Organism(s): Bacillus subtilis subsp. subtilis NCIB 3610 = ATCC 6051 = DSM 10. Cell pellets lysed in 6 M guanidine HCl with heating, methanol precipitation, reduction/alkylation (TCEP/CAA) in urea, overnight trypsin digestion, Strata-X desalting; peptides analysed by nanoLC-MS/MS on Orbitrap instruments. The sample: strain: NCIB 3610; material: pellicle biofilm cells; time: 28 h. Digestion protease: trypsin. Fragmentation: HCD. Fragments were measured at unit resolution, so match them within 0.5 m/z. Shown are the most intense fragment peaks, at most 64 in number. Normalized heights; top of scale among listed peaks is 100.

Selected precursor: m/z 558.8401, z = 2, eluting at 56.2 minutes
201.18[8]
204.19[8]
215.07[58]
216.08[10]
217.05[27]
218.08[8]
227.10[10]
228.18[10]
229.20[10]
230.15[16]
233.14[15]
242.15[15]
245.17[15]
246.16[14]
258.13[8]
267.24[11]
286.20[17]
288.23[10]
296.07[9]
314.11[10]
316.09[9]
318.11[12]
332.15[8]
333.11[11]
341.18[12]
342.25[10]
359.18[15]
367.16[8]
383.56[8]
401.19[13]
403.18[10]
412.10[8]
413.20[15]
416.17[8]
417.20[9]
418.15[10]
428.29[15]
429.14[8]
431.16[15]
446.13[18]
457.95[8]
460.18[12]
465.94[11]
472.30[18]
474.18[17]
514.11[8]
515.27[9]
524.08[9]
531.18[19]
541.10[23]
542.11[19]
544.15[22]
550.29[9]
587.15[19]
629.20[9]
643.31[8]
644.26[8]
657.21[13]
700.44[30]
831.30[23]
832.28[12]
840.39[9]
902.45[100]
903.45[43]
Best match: TIAMIDLLVK
Reliability: 0.99
Mods: none
Calculated monoisotopic mass: 1115.6624 Da
Precursor error: +2.9 ppm
Cleavages seen: 6 of 9
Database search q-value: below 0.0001
Protein match: Tyrosine--tRNA ligase 2 (tyrS2, P25151)
Organism: Bacillus subtilis
Observed mass: 1115.666 Da
Residues whose order the peaks leave open: T1-I2, I5-D6, V9-K10
Fragment matches: 215.07 is b2, 246.16 is y2, 258.13 is a3, 286.20 is b3, 341.18 is y3-H2O, 359.18 is y3, 416.17 is y7 2+, 417.20 is b4, 472.30 is y4, 700.44 is y6, 831.30 is y7, 832.28 is y7 13C, 902.45 is y8, 903.45 is y8 13C